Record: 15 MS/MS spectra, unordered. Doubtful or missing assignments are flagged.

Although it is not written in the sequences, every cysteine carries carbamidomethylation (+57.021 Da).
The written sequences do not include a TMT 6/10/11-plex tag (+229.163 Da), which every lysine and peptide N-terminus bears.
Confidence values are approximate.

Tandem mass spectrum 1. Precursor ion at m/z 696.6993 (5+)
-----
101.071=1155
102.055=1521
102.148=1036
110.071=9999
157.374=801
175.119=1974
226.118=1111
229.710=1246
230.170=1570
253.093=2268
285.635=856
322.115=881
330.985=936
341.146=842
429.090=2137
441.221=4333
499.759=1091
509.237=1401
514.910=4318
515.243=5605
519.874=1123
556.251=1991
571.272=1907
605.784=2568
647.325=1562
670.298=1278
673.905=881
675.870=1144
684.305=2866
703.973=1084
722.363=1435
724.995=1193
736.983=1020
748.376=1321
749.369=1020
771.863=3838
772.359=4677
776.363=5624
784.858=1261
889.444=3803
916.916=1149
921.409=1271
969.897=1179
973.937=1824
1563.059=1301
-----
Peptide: GGSSEELHDS[Phospho]PQDSSDPARPGNEHQDHER
ID confidence: 0.55
Competing matches: GGSSEELHDSPQDS[Phospho]SDPARPGNEHQDHER - 0.20; GGSSEELHDSPQDSS[Phospho]DPARPGNEHQDHER - 0.15
The doubt is over which residue is modified.
Fragment assignments (top candidate):
  110.071 H immonium
  776.363 b6
  515.243 y13(3+) 13C
  772.359 y13(2+) 13C
  441.221 y3
  514.910 y13(3+)
  771.863 y13(2+)
  889.444 b7
  684.305 y5
  605.784 b10-H3PO4(2+)
  253.093 internal-HD
  556.251 y4
  175.119 y1
  571.272 b9(2+)
  973.937 y17(2+)
  230.170 intact tag
  647.325 b5
  102.055 E immonium
  509.237 internal-EELH
  101.071 Q immonium
  226.118 internal-PQ
  341.146 internal-PQD

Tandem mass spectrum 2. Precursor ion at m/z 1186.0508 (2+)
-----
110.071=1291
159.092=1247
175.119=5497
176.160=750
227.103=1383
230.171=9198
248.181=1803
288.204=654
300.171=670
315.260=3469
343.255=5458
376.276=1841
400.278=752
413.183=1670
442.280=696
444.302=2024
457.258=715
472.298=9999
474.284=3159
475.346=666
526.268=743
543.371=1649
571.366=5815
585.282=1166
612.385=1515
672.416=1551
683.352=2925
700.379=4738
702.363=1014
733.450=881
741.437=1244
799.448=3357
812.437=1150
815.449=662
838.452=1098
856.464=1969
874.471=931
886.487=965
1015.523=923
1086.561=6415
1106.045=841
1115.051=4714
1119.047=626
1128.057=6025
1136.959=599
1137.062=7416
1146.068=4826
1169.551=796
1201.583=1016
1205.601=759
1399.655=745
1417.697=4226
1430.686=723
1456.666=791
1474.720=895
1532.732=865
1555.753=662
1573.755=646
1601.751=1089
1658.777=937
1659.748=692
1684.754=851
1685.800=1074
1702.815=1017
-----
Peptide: LEVTSDS[Phospho]EDASEVPEWLR
ID confidence: 0.95
Competing matches: -
Theoretical neutral mass: 2370.0831 Da
Cleavages seen: 13 of 17
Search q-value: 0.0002
Fragment assignments:
  472.298 b2
  230.171 intact tag
  1137.062 parent-H3PO4(2+)
  1086.561 y9
  571.366 b3
  175.119 y1
  343.255 b1
  700.379 y5
  315.260 a1
  799.448 y6
  474.284 y3
  683.352 y5-NH3
  444.302 a2
  856.464 b6-H2O
  413.183 internal-PEW
  543.371 a3
  672.416 b4
  227.103 internal-PE
  159.092 W immonium
  741.437 b5-H2O
  1201.583 y10
  874.471 b6
  1015.523 y8
  1399.655 y12-H3PO4
  526.268 internal-PEWL
  457.258 y3-NH3
  300.171 internal-WL
  288.204 y2
  1573.755 b13-H3PO4

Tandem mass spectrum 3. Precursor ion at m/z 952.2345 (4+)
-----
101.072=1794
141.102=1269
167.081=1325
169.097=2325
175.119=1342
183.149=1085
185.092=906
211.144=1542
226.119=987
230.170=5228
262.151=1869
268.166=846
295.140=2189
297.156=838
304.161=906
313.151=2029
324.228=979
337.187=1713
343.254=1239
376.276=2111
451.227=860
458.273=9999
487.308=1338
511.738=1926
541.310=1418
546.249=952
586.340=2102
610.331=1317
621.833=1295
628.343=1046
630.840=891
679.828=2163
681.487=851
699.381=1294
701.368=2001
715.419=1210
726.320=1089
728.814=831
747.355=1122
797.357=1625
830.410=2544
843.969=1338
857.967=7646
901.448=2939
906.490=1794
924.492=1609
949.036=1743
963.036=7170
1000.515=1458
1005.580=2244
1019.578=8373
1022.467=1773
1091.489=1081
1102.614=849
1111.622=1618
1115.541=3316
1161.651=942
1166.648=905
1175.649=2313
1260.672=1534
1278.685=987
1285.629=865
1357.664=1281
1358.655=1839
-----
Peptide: LQDDEAVDIEKPLLPSQPAVS[Phospho]PQAST[Phospho]PVSR
ID confidence: 0.95
Competing matches: -
Theoretical neutral mass: 3804.8994 Da
Cleavages seen: 20 of 29
Fragment assignments:
  458.273 y4
  1019.578 b14(2+)
  857.967 b11(2+)
  963.036 b13(2+)
  230.170 intact tag
  1115.541 b8
  901.448 b6
  830.410 b5
  169.097 internal-PA
  1175.649 b17(2+)
  295.140 internal-PSQ-H2O
  679.828 y13-H3PO4(2+)
  586.340 b3
  313.151 internal-PSQ
  701.368 b4
  511.738 y9(2+)
  262.151 y2
  1358.655 y13-H3PO4
  101.072 Q immonium
  906.490 b12(2+)
  1022.467 y9
  797.357 y7
  1111.622 b16(2+)
  924.492 y9-H3PO4
  211.144 internal-PL
  1000.515 b7
  541.310 y5-H3PO4
  175.119 y1
  487.308 internal-EK
  167.081 internal-PS-H2O
  699.381 y7-H3PO4
  1357.664 b10
  141.102 internal-PA-CO
  343.254 b1
  715.419 internal-DIEK
  726.320 y6
  183.149 internal-PL-CO
  1091.489 y10-H3PO4
  628.343 y6-H3PO4
  226.119 internal-QP
  324.228 internal-PLL
  546.249 y10-H3PO4(2+)
  185.092 internal-PS
  1166.648 b17-H2O(2+)
  681.487 internal-KPLL
  1102.614 b16-H2O(2+)
  268.166 internal-PAV
  297.156 internal-QPA
  728.814 y13(2+)

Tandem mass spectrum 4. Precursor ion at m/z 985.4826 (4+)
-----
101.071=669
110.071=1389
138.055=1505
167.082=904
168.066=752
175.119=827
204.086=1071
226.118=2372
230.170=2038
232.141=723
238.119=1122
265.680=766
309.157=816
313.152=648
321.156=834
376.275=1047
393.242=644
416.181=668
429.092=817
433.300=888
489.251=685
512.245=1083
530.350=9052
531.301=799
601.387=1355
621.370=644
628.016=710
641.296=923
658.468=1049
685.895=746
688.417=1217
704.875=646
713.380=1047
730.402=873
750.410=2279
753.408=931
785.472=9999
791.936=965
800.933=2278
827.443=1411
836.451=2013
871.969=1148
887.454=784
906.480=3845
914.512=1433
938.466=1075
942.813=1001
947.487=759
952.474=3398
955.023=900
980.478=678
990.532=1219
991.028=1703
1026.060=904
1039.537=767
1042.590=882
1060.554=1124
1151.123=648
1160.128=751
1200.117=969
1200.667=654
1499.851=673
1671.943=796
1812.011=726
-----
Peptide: AKPAAQSEEETAAS[Phospho]PAAS[Phospho]PTPQSAQEPSAPGK
ID confidence: 0.60
Competing matches: AKPAAQSEEETAAS[Phospho]PAASPT[Phospho]PQSAQEPSAPGK - 0.35
The doubt is over which residue is modified.
Fragment assignments (top candidate):
  785.472 y6
  530.350 y3
  906.480 b14-H3PO4(2+)
  226.118 internal-PQ
  750.410 b10(2+)
  800.933 b11(2+)
  230.170 intact tag
  836.451 b12(2+)
  991.028 b16-H3PO4(2+) 13C
  914.512 y7
  827.443 b12-H2O(2+)
  601.387 y4
  990.532 b16-H3PO4(2+)
  688.417 y5
  871.969 b13(2+)
  512.245 internal-PQSAQ
  658.468 b2
  376.275 y1
  713.380 y12(2+)
  791.936 b11-H2O(2+)
  1026.060 b17-H3PO4(2+)
  955.023 b15-H3PO4(2+)
  433.300 y2
  1042.590 y8
  265.680 y3(2+)
  685.895 b9(2+)
  101.071 Q immonium
  416.181 internal-AQSE
  313.152 internal-PQS
  704.875 y12-NH3(2+)
  393.242 y6(2+)
  621.370 b8(2+)

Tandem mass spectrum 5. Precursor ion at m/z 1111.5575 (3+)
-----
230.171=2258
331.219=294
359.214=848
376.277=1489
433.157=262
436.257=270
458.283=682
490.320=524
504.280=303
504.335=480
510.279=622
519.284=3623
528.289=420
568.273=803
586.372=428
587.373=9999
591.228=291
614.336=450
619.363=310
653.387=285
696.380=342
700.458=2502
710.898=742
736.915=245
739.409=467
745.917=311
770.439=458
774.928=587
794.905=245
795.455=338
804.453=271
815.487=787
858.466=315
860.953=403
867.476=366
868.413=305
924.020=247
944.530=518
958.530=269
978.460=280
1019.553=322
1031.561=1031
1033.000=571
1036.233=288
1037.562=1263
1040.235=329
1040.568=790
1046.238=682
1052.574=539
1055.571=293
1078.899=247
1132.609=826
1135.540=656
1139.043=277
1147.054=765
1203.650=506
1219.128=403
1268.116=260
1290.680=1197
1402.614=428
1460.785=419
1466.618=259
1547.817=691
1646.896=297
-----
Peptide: EVSS[Phospho]RPSTPGLS[Phospho]VVSGISATSEDIPNK
ID confidence: 0.35
Competing matches: EVS[Phospho]SRPSTPGLS[Phospho]VVSGISATSEDIPNK - 0.25; EVSS[Phospho]RPST[Phospho]PGLSVVSGISATSEDIPNK - 0.10; EVSS[Phospho]RPS[Phospho]TPGLSVVSGISATSEDIPNK - 0.05
The doubt is over which residue is modified.
Fragment assignments (top candidate):
  587.373 y3
  700.458 y4
  230.171 intact tag
  376.277 y1
  1290.680 y10
  1031.561 y7
  359.214 b1
  1132.609 y8
  568.273 b8-H2O(2+)
  815.487 y5
  1547.817 y13
  458.283 b2
  1135.540 b8-H2O
  490.320 y2
  944.530 y6
  1203.650 y9
  770.439 b5-H3PO4
  614.336 b4-H3PO4
  528.289 b8-H3PO4(2+)
  1460.785 y12
  868.413 b5
  1646.896 y14
  331.219 a1
  1055.571 b8-H3PO4
  433.157 internal-TSED
  1268.116 b23-H3PO4(2+)
  1078.899 parent-H3PO4(3+)
  794.905 b13-H3PO4(2+)

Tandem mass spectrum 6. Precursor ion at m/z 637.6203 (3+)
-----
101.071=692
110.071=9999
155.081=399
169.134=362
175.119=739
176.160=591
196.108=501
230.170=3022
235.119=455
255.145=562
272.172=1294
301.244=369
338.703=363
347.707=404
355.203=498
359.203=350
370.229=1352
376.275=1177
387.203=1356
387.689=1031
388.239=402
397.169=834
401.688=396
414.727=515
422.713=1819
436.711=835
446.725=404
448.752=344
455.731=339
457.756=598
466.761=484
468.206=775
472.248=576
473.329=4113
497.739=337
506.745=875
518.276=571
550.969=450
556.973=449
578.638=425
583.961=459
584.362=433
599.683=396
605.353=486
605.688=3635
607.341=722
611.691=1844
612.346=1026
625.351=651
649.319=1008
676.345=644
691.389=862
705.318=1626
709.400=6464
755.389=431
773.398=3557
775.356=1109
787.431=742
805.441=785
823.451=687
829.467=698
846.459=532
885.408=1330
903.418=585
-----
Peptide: S[Phospho]APAS[Phospho]PTHPGLM[Oxidation]SPR
ID confidence: 0.70
Competing matches: S[Phospho]APASPT[Phospho]HPGLM[Oxidation]SPR - 0.25
The doubt is over which residue is modified.
Fragment assignments (top candidate):
  110.071 H immonium
  709.400 y7-CH4SO
  773.398 y7
  230.170 intact tag
  705.318 b5-H3PO4
  387.203 y7(2+)
  370.229 b2-H3PO4
  272.172 y2
  612.346 y6-CH4SO
  397.169 b1
  468.206 b2
  175.119 y1
  676.345 y6
  903.418 b7-H3PO4
  255.145 y2-NH3
  846.459 y8-CH4SO
  355.203 y7-CH4SO(2+)
  755.389 y7-H2O
  446.725 y8-H2O(2+)
  359.203 y3
  455.731 y8(2+)
  497.739 y9-NH3(2+)

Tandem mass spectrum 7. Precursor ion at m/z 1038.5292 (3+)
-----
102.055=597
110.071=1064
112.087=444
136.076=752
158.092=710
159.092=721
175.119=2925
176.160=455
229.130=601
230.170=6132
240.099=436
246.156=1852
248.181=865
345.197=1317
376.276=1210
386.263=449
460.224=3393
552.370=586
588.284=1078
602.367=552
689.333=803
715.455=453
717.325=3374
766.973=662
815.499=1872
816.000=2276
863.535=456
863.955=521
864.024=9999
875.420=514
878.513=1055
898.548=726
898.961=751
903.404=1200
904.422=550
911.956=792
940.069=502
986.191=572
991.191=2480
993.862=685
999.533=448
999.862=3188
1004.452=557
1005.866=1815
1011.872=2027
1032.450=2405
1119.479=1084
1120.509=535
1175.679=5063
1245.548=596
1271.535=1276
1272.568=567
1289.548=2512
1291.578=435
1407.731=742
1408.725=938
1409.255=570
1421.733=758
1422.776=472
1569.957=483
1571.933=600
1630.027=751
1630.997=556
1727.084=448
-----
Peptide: DDQEWESTS[Phospho]PPKPTVYISGVIAR
ID confidence: 0.95
Competing matches: -
Theoretical neutral mass: 3112.5524 Da
Cleavages seen: 15 of 22
Fragment assignments:
  864.024 y14(2+)
  230.170 intact tag
  1175.679 y11
  460.224 b2
  717.325 b4
  175.119 y1
  1289.548 b9-H3PO4
  1032.450 b6
  816.000 y13(2+) 13C
  815.499 y13(2+)
  246.156 y2
  1005.866 parent-H3PO4(3+)
  345.197 b1
  903.404 b5
  1119.479 b7
  588.284 b3
  878.513 y8
  689.333 a4
  136.076 Y immonium
  159.092 W immonium
  158.092 y1-NH3
  766.973 y12(2+)
  229.130 y2-NH3
  102.055 E immonium
  552.370 internal-PPK
  1004.452 a6
  602.367 y6
  112.087 R-NH3 immonium

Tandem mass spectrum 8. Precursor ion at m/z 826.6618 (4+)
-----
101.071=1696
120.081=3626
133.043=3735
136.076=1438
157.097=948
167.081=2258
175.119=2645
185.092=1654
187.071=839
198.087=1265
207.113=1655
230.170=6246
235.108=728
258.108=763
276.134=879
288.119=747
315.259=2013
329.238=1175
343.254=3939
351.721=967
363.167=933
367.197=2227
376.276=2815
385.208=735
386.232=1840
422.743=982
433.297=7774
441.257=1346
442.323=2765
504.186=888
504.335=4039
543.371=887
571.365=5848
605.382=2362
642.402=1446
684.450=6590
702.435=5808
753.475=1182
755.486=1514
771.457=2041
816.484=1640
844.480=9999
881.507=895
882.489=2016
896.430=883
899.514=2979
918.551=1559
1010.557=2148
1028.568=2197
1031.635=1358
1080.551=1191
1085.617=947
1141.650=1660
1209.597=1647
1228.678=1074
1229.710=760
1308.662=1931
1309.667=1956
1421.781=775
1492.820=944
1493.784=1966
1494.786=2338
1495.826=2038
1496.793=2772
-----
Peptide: VLELCPSISFQSTGEAGDSVQS[Phospho]PTAGK
ID confidence: 0.99
Competing matches: -
Theoretical neutral mass: 3302.6147 Da
Cleavages seen: 13 of 26
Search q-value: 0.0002
Fragment assignments:
  844.480 b5
  433.297 y2
  684.450 b4
  230.170 intact tag
  571.365 b3
  702.435 y5
  504.335 y3
  133.043 C(cam) immonium
  120.081 F immonium
  899.514 y7-H3PO4
  376.276 y1
  442.323 b2
  605.382 y4
  167.081 internal-PS-H2O
  1028.568 b7
  1010.557 b7-H2O
  771.457 y6-H3PO4
  386.232 y6-H3PO4(2+)
  101.071 Q immonium
  1141.650 b8
  207.113 internal-SF-CO
  185.092 internal-PS
  816.484 a5
  329.238 b1
  1228.678 b9
  351.721 y5(2+)
  157.097 internal-PS-CO
  1085.617 y9-H3PO4
  363.167 internal-SFQ
  543.371 a3
  276.134 internal-FQ
  187.071 internal-GE
  258.108 internal-GEA
  288.119 internal-TGE
  385.208 internal-PSIS
  235.108 internal-SF

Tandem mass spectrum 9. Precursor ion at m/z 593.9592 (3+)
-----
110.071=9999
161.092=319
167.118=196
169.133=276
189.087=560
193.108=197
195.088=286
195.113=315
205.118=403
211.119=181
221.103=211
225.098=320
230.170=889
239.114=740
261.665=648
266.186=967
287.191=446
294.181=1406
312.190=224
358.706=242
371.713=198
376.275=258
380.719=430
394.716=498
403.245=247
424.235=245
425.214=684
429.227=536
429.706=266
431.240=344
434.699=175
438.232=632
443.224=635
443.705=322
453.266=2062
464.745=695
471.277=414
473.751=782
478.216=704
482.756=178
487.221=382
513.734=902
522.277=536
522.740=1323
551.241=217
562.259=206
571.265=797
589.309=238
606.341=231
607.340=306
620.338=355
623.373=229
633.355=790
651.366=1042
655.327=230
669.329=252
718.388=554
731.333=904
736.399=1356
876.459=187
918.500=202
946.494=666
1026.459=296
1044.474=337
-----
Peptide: GPS[Phospho]PTHSAPPVHTSV
ID confidence: 0.95
Competing matches: GPSPT[Phospho]HSAPPVHTSV - 0.05
The doubt is over which residue is modified.
Theoretical neutral mass: 1778.8556 Da
Cleavages seen: 8 of 14
Fragment assignments (top candidate):
  110.071 H immonium
  453.266 b3-H3PO4
  294.181 internal-PPV
  736.399 y7
  522.740 b8(2+)
  651.366 b5-H3PO4
  731.333 b5-H2O
  513.734 b8-H2O(2+)
  230.170 intact tag
  571.265 b9(2+)
  473.751 b8-H3PO4(2+)
  239.114 internal-TH
  478.216 b7-H2O(2+)
  425.214 y4-H2O
  946.494 b8-H3PO4
  443.224 y4
  438.232 b7-H3PO4(2+)
  189.087 internal-TS
  718.388 y7-H2O
  522.277 b9-H3PO4(2+)
  394.716 b6-H3PO4(2+)
  287.191 b1
  205.118 y2
  487.221 b7(2+)
  620.338 b11-H3PO4(2+)
  431.240 internal-PPVH
  1044.474 b8
  443.705 b6(2+)
  225.098 internal-HS
  161.092 internal-TS-CO
  195.113 internal-PP
  1026.459 b8-H2O
  669.329 b11(2+)
  551.241 b3
  221.103 internal-TH-H2O
  562.259 b9-H2O(2+)
  167.118 internal-PP-CO
  876.459 y9-H2O
  211.119 internal-TH-CO
  434.699 b6-H2O(2+)

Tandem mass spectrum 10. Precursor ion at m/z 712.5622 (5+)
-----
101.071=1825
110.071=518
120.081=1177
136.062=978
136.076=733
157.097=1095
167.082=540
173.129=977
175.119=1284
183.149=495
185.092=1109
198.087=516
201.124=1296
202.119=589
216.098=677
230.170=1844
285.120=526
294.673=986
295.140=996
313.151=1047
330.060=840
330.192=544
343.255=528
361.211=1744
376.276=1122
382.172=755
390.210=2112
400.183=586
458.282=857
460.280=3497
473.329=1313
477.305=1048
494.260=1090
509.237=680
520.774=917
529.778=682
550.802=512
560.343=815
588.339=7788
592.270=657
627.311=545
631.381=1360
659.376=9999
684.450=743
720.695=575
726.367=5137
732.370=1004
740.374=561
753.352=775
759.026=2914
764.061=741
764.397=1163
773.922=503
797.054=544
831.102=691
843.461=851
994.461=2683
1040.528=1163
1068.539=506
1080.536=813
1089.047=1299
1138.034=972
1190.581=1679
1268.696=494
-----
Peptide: MVQAPSQSLLPPAQDRPRS[Phospho]PVPSAFSDQSR
ID confidence: 0.90
Competing matches: -
Theoretical neutral mass: 3557.7653 Da
Cleavages seen: 11 of 29
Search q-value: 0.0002
Fragment assignments:
  659.376 b4
  588.339 b3
  460.280 b2
  759.026 y20(3+)
  994.461 y9
  390.210 y3
  230.170 intact tag
  101.071 Q immonium
  361.211 b1
  1190.581 y11
  631.381 a4
  1089.047 y20-H3PO4(2+)
  201.124 internal-SL
  175.119 y1
  120.081 F immonium
  185.092 internal-PS
  157.097 internal-PS-CO
  313.151 internal-PSQ
  295.140 internal-PSQ-H2O
  173.129 internal-SL-CO
  1138.034 y20(2+)
  843.461 b6
  560.343 a3
  509.237 internal-PPAQD
  216.098 internal-SQ
  592.270 y5
  400.183 internal-PSQS
  167.082 internal-PS-H2O
  198.087 internal-SQ-H2O

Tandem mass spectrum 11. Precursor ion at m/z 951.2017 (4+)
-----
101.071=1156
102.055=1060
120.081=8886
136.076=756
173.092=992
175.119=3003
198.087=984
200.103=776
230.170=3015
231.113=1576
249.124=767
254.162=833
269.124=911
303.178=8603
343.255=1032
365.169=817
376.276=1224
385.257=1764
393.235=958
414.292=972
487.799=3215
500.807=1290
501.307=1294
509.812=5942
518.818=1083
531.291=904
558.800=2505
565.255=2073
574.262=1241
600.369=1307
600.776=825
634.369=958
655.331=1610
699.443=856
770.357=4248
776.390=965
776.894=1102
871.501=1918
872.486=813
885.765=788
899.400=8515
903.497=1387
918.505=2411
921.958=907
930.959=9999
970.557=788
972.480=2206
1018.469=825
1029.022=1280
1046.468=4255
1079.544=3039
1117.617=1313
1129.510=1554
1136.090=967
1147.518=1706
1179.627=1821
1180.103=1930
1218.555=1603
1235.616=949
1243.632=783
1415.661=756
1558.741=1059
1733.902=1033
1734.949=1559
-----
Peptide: YFDDEFTAQSITIT[Phospho]PPDRYDSLGSLELDQR
ID confidence: 0.98
Competing matches: -
Theoretical neutral mass: 3800.7661 Da
Cleavages seen: 12 of 29
Fragment assignments:
  930.959 y16(2+)
  120.081 F immonium
  303.178 y2
  899.400 b5
  1046.468 b6
  770.357 b4
  1079.544 y19-H3PO4(2+)
  230.170 intact tag
  175.119 y1
  972.480 y17-H3PO4(2+)
  1147.518 b7
  655.331 b3
  1218.555 b8
  231.113 internal-FT-H2O
  1129.510 b7-H2O
  1029.022 y18-H3PO4(2+)
  101.071 Q immonium
  776.894 y13(2+) 13C
  102.055 E immonium
  173.092 internal-TA
  1136.090 y20-H3PO4(2+)
  776.390 y13(2+)
  393.235 b1
  921.958 y16-H2O(2+)
  531.291 y4
  1018.469 a6
  885.765 y23(3+)
  1243.632 y22-H3PO4(2+)
  200.103 internal-AQ
  249.124 internal-FT
  136.076 Y immonium

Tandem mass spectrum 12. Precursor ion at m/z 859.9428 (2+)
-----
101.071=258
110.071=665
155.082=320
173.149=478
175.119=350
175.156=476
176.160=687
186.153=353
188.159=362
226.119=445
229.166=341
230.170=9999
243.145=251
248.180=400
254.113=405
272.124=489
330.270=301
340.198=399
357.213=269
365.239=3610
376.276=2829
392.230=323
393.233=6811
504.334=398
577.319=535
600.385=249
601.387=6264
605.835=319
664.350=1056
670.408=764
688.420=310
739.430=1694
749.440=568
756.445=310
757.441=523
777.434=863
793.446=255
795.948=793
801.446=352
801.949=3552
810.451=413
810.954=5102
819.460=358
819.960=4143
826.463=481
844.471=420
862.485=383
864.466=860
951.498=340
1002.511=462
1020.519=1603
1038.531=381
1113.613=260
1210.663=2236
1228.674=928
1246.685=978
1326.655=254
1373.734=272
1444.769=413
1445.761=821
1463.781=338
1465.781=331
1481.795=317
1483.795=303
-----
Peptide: YPSSISSS[Phospho]PQK
ID confidence: 0.90
Competing matches: YPSSISS[Phospho]SPQK - 0.05
The doubt is over which residue is modified.
Theoretical neutral mass: 1717.8694 Da
Cleavages seen: 9 of 10
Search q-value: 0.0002
Fragment assignments (top candidate):
  230.170 intact tag
  393.233 b1
  601.387 y3
  810.954 parent-H3PO4(2+)
  365.239 a1
  376.276 y1
  1020.519 b8-H3PO4
  664.350 b4
  1228.674 y10-H3PO4
  777.434 b5
  864.466 b6
  670.408 y4-H3PO4
  749.440 a5
  577.319 b3
  757.441 y5-H3PO4
  272.124 internal-PSS
  226.119 internal-PQ
  844.471 y6-H3PO4
  254.113 internal-PSS-H2O
  504.334 y2
  951.498 b7
  101.071 Q immonium
  1326.655 y10

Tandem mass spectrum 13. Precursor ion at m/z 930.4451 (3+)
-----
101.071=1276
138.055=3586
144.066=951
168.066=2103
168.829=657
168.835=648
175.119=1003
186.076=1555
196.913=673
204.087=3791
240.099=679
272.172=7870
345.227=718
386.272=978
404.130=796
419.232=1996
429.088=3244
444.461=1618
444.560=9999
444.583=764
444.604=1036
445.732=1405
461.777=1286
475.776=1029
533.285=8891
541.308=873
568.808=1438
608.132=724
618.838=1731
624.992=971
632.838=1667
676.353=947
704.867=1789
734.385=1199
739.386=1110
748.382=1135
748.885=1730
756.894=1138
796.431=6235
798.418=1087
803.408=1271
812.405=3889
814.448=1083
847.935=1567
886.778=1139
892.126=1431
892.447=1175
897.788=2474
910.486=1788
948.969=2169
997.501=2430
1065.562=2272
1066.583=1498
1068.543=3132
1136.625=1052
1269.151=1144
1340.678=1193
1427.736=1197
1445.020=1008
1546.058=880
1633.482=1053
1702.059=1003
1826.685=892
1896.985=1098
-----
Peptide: REHANIDAQSGSQASNPSATVS[Phospho]PR
ID confidence: 0.90
Competing matches: REHANIDAQSGSQASNPSAT[Phospho]VSPR - 0.05
The doubt is over which residue is modified.
Theoretical neutral mass: 2788.3093 Da
Cleavages seen: 13 of 23
Fragment assignments (top candidate):
  533.285 b7(2+)
  272.172 y2
  796.431 y8-H3PO4
  812.405 b13(2+)
  1068.543 y11-H3PO4
  897.788 parent-H3PO4(3+)
  997.501 y10-H3PO4
  1065.562 b7
  419.232 b5(2+)
  704.867 b11(2+)
  910.486 y9-H3PO4
  748.885 b12(2+) 13C
  632.838 b9(2+)
  847.935 b14(2+)
  568.808 b8(2+)
  101.071 Q immonium
  803.408 b13-H2O(2+)
  1340.678 y14-H3PO4
  748.382 b12(2+)
  739.386 b12-H2O(2+)
  475.776 b6(2+)
  175.119 y1
  386.272 b1
  676.353 b10(2+)
  541.308 y5-H3PO4

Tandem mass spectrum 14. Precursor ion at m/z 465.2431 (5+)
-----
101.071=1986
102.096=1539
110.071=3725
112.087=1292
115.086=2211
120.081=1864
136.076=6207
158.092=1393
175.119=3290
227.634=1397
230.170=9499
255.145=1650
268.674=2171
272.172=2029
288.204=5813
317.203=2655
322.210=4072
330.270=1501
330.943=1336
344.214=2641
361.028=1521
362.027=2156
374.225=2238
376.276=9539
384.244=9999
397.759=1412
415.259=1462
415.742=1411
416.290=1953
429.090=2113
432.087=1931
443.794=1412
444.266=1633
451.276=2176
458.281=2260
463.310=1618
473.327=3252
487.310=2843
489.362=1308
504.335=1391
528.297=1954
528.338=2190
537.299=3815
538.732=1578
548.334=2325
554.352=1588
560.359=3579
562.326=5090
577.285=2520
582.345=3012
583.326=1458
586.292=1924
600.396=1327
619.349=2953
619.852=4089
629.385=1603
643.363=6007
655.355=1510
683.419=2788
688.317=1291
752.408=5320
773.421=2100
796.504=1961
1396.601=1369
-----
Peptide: PGPTPSATNVGSSGRS[Phospho]PSK
ID confidence: 0.70
Competing matches: PGPTPSATNVGS[Phospho]SGRSPSK - 0.15; PGPTPSATNVGSS[Phospho]GRSPSK - 0.05
The doubt is over which residue is modified.
Fragment assignments (top candidate):
  384.244 b2
  376.276 y1
  230.170 intact tag
  537.299 y9-H3PO4(2+)
  560.359 y3
  582.345 b4
  577.285 y9-H2O(2+)
  773.421 y14-H3PO4(2+)
  272.172 y3-NH3(2+)
  586.292 y9(2+)
  463.310 y2
  629.385 y4-H3PO4
  554.352 a4
  112.087 R-NH3 immonium

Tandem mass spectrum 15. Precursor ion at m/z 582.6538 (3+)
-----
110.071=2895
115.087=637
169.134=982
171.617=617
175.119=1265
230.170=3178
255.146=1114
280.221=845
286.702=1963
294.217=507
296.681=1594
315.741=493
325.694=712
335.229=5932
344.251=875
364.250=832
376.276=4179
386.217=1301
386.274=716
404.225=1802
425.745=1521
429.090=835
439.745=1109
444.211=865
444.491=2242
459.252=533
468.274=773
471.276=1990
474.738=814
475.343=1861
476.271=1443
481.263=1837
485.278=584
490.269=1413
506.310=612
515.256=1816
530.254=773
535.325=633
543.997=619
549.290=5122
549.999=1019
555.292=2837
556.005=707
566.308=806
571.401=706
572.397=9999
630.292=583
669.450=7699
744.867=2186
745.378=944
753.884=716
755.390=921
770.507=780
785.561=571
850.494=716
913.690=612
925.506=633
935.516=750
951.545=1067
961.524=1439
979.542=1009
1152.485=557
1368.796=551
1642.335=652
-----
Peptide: RHS[Phospho]GTGATPPVK
ID confidence: 0.95
Competing matches: -
Theoretical neutral mass: 1744.9391 Da
Cleavages seen: 5 of 11
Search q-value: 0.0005
Fragment assignments:
  572.397 y3
  669.450 y4
  335.229 y4(2+)
  376.276 y1
  230.170 intact tag
  110.071 H immonium
  286.702 y3(2+)
  475.343 y2
  404.225 b6-H3PO4(2+)
  296.681 b3-H3PO4(2+)
  490.269 b8-H3PO4(2+)
  439.745 b7-H3PO4(2+)
  549.999 parent-H3PO4(3+)
  444.211 b6-H2O(2+)
  530.254 b8-H2O(2+)
  386.274 b1

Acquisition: Taxon: Rattus norvegicus. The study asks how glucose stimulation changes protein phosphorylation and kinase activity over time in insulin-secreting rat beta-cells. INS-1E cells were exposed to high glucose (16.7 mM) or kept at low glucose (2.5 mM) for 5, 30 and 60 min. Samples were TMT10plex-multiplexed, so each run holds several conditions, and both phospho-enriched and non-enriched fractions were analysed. The peptides result from digestion with trypsin. The peptides were measured on LTQ Orbitrap Elite.